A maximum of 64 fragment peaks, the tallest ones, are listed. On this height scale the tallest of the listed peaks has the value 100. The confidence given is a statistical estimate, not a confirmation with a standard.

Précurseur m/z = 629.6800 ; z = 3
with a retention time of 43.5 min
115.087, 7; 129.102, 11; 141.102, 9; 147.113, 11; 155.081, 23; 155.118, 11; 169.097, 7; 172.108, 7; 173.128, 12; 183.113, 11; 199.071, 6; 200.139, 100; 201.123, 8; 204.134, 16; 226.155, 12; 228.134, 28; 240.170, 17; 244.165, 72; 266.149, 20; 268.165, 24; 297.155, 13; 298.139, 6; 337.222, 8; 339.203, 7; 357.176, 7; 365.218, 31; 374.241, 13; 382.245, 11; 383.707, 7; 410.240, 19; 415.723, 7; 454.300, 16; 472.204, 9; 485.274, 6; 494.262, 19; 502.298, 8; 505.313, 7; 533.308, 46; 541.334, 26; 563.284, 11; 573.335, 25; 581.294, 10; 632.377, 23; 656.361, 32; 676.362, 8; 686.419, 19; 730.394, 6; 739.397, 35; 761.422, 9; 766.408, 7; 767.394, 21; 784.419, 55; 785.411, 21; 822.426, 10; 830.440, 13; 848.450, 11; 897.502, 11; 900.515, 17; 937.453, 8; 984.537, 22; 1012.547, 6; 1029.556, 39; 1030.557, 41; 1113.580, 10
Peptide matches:
  AAPGIPPAVESIQDSPLPK (confident)
Formula: C85H139N21O27; Calculated monoisotopic mass: 1886.0149 Da; Mass error: +1.7 ppm; Explained intensity: 49%; Bond coverage: 11 of 18; Precursor neutral mass: 1886.018 Da
Fragment assignments: {"y2": 244.165, "y7": 784.419, "PGIPPA internal": 533.308, "y14(2+)": 739.397, "y6": 656.361, "PGIP internal": 365.218, "y5": 541.334, "PGI internal": 268.165, "y9": 984.537, "y7-NH3": 767.394, "PPA internal": 266.149, "PPAVE internal": 494.262, "b5": 410.240, "y4": 454.300, "b4": 297.155, "y2-H2O": 226.155, "y8": 897.502, "y1-H2O": 129.102, "a5": 382.245, "y1": 147.113, "PPAVES internal": 581.294, "y10": 1113.580, "y7-H2O(2+)": 383.707, "APGI internal": 339.203, "a2": 115.087, "y7-H2O": 766.408, "IQD internal": 357.176, "y14-H2O(2+)": 730.394}

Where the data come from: Sample: Homo sapiens. The technique used to fragment the peptides was HCD.